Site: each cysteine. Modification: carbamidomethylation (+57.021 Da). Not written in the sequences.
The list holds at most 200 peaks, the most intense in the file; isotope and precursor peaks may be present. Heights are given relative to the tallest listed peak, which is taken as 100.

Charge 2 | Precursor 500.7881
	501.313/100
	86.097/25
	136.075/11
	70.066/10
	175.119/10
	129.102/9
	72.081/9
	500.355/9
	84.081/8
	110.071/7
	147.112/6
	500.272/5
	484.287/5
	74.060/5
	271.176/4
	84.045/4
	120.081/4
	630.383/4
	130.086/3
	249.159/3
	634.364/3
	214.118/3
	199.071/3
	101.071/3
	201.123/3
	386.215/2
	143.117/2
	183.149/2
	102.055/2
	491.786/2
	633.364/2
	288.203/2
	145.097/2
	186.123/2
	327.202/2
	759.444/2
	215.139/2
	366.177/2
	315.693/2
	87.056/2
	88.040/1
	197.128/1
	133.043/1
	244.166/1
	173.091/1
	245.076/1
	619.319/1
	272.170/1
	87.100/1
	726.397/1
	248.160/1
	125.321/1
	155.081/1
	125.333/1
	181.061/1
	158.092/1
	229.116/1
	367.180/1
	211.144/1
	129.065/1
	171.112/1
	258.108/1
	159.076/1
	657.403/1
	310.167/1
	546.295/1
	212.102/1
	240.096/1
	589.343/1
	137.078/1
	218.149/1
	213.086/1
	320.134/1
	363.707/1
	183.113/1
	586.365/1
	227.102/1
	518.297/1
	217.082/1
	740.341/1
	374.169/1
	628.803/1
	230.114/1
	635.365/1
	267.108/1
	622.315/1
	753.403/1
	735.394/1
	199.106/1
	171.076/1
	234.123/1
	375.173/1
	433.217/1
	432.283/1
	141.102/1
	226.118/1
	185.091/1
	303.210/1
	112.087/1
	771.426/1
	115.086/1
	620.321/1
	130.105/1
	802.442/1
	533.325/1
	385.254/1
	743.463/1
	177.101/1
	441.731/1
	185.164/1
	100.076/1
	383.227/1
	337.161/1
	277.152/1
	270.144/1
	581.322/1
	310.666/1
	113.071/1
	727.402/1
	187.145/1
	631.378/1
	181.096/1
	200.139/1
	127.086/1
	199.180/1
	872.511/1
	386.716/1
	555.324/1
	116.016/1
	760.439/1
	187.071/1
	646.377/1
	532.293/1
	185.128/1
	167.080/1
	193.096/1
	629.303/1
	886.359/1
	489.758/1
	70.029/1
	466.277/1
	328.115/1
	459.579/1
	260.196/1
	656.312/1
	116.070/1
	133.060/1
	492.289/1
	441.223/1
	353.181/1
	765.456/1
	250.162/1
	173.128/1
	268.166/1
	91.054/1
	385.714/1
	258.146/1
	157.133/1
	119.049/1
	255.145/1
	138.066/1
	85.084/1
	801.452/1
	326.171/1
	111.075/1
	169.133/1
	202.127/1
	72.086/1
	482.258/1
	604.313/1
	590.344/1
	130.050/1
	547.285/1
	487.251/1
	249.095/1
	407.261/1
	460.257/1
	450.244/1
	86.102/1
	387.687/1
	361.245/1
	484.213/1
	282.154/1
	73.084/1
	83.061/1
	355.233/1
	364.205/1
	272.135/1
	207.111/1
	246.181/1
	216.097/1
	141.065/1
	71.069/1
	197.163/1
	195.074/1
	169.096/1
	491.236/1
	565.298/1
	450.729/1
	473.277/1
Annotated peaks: y1 (147.112) | y2 (248.160) | y3 (361.245) | y4 (432.283) | y5 (533.325) | y6 (630.383) | y6++ (315.693) | y7 (743.463) | y8 (872.511) | b2 (258.108) | b7 (753.403) | y1-H2O (129.102) | y1-NH3 (130.086) | b2-H2O (240.096) | b3-H2O (353.181) | b6-H2O (622.315) | b7-H2O (735.394) | a1 (101.071) | a2 (230.114) | precursor-H2O++ (491.786) | internal-PTA (270.144) | internal-LPTA (383.227) | imm(P) (70.066) | imm(T) (74.060) | imm(E-H2O) (84.045) | imm(K-NH3) (84.081) | imm(L/I) (86.097) | imm(E) (102.055) | imm(P) 13C (71.069) | imm(K-NH3) 13C (85.084) | imm(L/I) 13C (87.100) | y1-H2O 13C (130.105) | precursor-H2O++ 13C (492.289)
Likeliest peptide: QELPTALTK
Estimated confidence: more likely than not
Alternatives: none found

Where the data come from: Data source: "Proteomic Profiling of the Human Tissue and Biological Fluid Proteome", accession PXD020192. The sample under study is from Homo sapiens. Sample details: material: frontal cortex; clinical group: normal. Digestion enzyme: trypsin. Tandem mass spectra were obtained on Q Exactive HF by means of HCD fragmentation.